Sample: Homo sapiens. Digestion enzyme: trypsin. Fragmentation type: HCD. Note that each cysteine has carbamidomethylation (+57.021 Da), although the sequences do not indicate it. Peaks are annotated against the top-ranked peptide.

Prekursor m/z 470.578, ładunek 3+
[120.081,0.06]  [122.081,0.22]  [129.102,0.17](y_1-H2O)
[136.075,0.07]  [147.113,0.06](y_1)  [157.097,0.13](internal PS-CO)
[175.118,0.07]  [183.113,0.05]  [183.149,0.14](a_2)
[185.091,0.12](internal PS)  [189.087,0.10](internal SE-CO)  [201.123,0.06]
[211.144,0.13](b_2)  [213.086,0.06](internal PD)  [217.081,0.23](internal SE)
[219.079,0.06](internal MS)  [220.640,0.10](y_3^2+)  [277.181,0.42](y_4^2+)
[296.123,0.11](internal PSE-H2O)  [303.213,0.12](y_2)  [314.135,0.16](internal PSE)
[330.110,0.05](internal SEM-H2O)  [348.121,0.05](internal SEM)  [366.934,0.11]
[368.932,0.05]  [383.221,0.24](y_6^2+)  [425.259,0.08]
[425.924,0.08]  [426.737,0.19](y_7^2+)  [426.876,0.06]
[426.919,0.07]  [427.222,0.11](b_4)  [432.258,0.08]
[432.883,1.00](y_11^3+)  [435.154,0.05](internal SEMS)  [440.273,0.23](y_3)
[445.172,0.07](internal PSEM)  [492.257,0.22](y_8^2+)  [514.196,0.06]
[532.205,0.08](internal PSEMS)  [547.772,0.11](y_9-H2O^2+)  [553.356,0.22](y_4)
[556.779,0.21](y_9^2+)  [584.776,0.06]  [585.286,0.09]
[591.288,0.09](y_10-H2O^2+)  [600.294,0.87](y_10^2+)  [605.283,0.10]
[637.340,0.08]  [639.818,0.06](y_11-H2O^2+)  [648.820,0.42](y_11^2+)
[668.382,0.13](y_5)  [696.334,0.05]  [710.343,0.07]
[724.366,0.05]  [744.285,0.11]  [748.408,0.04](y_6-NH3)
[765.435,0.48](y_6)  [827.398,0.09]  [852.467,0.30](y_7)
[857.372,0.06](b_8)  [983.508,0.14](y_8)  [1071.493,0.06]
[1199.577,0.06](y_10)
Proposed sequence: LPSEMSPDLHRK
Certainty: 0.99
Modified residues: none
Explained intensity: 80%
Backbone bonds with an ion: 11 of 11
From protein: Dexamethasone-induced Ras-related protein 1 (RASD1, Q9Y272)
Protein positions: 197-208
Neutral mass: 1408.712 Da
Residues the ladder does not order: none